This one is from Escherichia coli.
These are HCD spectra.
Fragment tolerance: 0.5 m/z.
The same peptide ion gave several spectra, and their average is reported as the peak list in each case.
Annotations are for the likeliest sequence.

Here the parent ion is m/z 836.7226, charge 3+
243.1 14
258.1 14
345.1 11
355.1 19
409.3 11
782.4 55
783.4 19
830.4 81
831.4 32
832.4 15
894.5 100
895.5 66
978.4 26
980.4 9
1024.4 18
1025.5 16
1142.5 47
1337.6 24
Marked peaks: 894.5 -> y7, 1142.5 -> y9 +TF, 782.4 -> b7, 1337.6 -> y11-H2O, 978.4 -> b17-H2O²⁺ or b17-NH3²⁺, 1024.4 -> b9 or y8-NH3, 830.4 -> precursor-H2O³⁺, 783.4 -> b7 isotope
Sequences that fit: {"DPQLAAWIEENVTFPC(cam)TM(ox)VDR": 0.90}
PTMs: carbamidomethylation on C16 and oxidation on M18; Explained intensity: 64%; From protein: D-mannonate oxidoreductase (uxuB, P39160); Residues: 207-227; Stretches of unproven order: D1-W7, I8-V12, T13-F14, P15-R21